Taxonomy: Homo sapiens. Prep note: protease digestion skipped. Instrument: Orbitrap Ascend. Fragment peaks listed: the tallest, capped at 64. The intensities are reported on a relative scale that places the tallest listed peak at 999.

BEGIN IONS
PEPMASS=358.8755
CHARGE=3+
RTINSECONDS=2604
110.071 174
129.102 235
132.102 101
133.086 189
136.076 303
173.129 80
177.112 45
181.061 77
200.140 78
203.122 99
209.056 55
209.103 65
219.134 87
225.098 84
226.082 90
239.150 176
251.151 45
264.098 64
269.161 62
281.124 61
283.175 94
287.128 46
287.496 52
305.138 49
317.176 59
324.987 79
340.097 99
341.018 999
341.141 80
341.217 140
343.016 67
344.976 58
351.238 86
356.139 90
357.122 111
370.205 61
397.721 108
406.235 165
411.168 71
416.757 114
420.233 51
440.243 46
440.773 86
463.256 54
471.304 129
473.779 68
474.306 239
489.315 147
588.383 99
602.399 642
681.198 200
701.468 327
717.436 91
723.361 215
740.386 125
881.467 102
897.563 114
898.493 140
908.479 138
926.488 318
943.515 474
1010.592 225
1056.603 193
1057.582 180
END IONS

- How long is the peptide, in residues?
  It has 9 residues.

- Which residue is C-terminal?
  L/I, leucine or isoleucine.

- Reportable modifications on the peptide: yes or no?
  No, nothing to report.

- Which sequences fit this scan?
  QNMVKRVSI (99%)

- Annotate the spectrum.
  132.102 -> y1, 219.134 -> y2, 474.306 -> y4, 602.399 -> y5, 701.468 -> y6, 351.238 -> y6^2, 416.757 -> y7^2, 473.779 -> y8^2, 943.515 -> b8, 225.098 -> b2-H2O, 226.082 -> b2-NH3, 356.139 -> b3-H2O, 357.122 -> b3-NH3, 740.386 -> b6-NH3, 370.205 -> b6-H2O^2, 420.233 -> b7-NH3^2, 926.488 -> b8-NH3, 463.256 -> b8-H2O^2, 471.304 -> KRVS internal